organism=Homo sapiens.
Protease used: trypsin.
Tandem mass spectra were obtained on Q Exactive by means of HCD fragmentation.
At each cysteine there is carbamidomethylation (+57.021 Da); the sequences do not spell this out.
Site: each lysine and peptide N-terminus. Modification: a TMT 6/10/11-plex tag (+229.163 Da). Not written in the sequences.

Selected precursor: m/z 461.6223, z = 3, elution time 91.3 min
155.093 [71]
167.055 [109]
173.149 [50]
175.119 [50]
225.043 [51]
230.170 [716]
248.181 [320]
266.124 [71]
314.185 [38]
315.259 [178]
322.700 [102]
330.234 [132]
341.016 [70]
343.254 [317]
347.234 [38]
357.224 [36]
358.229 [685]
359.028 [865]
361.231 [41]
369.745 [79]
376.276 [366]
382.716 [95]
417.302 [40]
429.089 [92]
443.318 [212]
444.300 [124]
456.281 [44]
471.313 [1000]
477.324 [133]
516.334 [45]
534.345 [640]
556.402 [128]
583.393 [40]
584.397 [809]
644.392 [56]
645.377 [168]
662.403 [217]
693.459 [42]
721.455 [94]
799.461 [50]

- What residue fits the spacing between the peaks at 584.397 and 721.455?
  Peak-to-peak difference 137.058; matches histidine (H), residue mass 137.059.

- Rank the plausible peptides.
  QLIHQGTK (99%)

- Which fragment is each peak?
  376.276 -> y1 | 477.324 -> y2 | 534.345 -> y3 | 662.403 -> y4 | 799.461 -> y5 | 358.229 -> b1 | 471.313 -> b2 | 584.397 -> b3 | 721.455 -> b4 | 361.231 -> b4^2 | 516.334 -> y3-H2O | 644.392 -> y4-H2O | 645.377 -> y4-NH3 | 322.700 -> y4-H2O^2 | 330.234 -> a1 | 443.318 -> a2 | 556.402 -> a3 | 693.459 -> a4 | 266.124 -> int. HQ | 230.170 -> whole tag

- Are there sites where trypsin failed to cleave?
  None present.